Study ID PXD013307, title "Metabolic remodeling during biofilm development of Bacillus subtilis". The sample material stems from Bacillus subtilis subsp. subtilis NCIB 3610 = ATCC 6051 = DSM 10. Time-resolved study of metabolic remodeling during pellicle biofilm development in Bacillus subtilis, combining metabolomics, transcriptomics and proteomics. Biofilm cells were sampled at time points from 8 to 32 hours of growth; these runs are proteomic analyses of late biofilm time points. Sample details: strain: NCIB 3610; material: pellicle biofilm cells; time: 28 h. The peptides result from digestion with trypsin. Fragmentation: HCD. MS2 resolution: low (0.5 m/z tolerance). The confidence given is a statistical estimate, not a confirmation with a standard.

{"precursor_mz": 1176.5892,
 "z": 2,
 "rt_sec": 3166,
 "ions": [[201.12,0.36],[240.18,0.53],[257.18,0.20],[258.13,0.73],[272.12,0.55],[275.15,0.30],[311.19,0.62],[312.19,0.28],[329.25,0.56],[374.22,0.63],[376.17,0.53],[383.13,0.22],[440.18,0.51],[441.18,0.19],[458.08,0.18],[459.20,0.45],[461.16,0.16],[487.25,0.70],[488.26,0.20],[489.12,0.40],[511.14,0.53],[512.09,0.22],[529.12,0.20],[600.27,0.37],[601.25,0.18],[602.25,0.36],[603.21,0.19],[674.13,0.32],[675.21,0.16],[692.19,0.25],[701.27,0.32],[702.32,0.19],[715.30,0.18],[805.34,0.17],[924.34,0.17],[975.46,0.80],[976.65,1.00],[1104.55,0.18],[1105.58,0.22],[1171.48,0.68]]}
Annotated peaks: y2 (275.15), y3 (374.22), y4 (487.25), y5 (600.27), y6 (715.30), y8 (975.46), y9 (1104.55), b2 (258.13), b3 (329.25), b4 (458.08), b5 (529.12), b6 (692.19), b7 (805.34), y2-H2O (257.18), b2-H2O (240.18), b3-H2O (311.19), b4-H2O (440.18), b5-H2O (511.14), b6-H2O (674.13), y4 iso1 (488.26), y5 iso1 (601.25)
Candidate: EQAEAYLENVTEPYDIIVQK
Chance of being right: 0.99
Calculated monoisotopic mass: 2351.1533 Da | Precursor mass error: +4.5 ppm | Intensity explained: 56% | Cleavages seen: 13 of 19 | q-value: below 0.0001 | From protein: N-acetyl-S-alkylcysteine monooxygenase (cmoO, O34846) | Measured neutral mass: 2351.164 Da | Order not fixed by the main ion series: E1-Q2, E8-T11, P13-Y14, Q19-K20